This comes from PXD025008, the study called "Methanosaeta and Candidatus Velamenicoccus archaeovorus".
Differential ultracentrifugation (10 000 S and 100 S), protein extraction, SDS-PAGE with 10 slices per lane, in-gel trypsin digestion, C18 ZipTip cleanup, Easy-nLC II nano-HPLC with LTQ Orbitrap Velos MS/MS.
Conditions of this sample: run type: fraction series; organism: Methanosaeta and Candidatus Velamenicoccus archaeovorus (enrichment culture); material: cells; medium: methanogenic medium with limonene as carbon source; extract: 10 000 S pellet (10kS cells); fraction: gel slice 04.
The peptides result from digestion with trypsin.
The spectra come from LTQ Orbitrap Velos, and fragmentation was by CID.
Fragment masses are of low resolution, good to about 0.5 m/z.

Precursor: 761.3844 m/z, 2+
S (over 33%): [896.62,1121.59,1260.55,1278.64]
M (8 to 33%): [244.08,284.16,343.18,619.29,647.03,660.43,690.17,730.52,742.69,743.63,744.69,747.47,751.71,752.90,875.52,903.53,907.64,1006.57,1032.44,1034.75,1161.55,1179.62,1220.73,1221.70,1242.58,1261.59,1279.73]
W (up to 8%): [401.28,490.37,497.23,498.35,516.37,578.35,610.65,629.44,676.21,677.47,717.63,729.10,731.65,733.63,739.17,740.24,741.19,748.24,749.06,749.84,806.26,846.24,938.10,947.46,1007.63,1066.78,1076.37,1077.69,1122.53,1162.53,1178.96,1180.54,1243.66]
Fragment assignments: 244.08: y2, 343.18: y3, 490.37: y4, 747.47: y6, 875.52: y7, 1006.57: y8, 1121.59: y9, 1220.73: y10, 660.43: y11++, 401.28: b4, 516.37: b5, 903.53: b8, 1032.44: b9, 1179.62: b10, 1278.64: b11, 730.52: y6-NH3, 284.16: b3-H2O, 498.35: b5-H2O, 629.44: b6-H2O, 1161.55: b10-H2O, 1260.55: b11-H2O, 731.65: y6-NH3 M+1, 1007.63: y8 M+1, 1122.53: y9 M+1, 1180.54: b10 M+1, 1221.70: y10 M+1, 1279.73: b11 M+1
Candidate: TTVVDMQQEFVPK
Reliability: 99%
Calculated monoisotopic mass: 1520.7545 Da | Share of listed intensity explained: 58% | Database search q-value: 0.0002 | Order taken from the database: P12-K13